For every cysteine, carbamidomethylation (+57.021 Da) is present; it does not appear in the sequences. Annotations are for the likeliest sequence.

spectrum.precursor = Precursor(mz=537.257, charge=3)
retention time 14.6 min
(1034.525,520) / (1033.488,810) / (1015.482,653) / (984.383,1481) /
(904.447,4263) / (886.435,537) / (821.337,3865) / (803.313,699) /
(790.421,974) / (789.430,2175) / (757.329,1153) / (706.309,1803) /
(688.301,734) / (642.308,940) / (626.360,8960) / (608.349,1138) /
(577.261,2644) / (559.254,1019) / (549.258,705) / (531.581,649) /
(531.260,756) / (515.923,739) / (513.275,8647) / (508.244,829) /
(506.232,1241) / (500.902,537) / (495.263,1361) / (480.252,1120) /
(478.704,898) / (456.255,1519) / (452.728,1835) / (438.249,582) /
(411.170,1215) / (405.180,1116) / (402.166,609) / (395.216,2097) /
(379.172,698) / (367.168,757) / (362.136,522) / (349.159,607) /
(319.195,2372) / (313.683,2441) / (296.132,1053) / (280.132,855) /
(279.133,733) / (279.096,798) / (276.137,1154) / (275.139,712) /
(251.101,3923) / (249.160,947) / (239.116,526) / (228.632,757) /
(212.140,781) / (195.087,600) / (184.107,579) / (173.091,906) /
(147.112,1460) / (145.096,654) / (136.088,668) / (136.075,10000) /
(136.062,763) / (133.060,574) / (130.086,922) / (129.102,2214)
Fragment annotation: 147.112 is y1 | 319.195 is y3 | 456.255 is y4 | 228.632 is y4++ | 513.275 is y5 | 626.360 is y6 | 313.683 is y6++ | 789.430 is y7 | 395.216 is y7++ | 904.447 is y8 | 452.728 is y8++ | 1033.488 is y9 | 276.137 is b2 | 405.180 is b3 | 506.232 is b4 | 577.261 is b5 | 706.309 is b6 | 821.337 is b7 | 411.170 is b7++ | 984.383 is b8 | 129.102 is y1-H2O | 130.086 is y1-NH3 | 438.249 is y4-H2O | 495.263 is y5-H2O | 608.349 is y6-H2O | 886.435 is y8-H2O | 1015.482 is y9-H2O | 508.244 is y9-H2O++ | 212.140 is b2-CH4SO | 559.254 is b5-H2O | 280.132 is b5-H2O++ | 642.308 is b6-CH4SO | 688.301 is b6-H2O | 757.329 is b7-CH4SO | 803.313 is b7-H2O | 402.166 is b7-H2O++ | 515.923 is p-CH4SO+++ | 531.260 is p-H2O+++ | 531.581 is p-NH3+++ | 145.096 is internal-TA-CO | 173.091 is internal-TA | 195.087 is internal-GH | 251.101 is internal-N[Deamidated]Y-CO | 279.096 is internal-N[Deamidated]Y | 296.132 is internal-GHT | 367.168 is internal-GHTA | 136.075 is imm(Y)
Assignment: M[Oxidation]KETAEN[Deamidated]YLGHTAK
Reliability: very high
PTMs: oxidation on M1 and deamidation on N7
Chemical formula: C68H108N18O25S
Calculated mass: 1608.7454 Da
Protein: Stress-70 protein, mitochondrial (HSPA9, P38646)
Location: 174-187
Organism: Homo sapiens
Stretches of unproven order: M1-K2, T12-A13

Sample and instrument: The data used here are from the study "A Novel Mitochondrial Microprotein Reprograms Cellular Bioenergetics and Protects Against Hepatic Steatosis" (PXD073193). The sample under study is from Homo sapiens. Conditions of this sample: extract: immunoprecipitate, in-gel tryptic digest. Digestion protease: trypsin. The peptide ions were fragmented by HCD; the mass spectrometer was Orbitrap Exploris 480.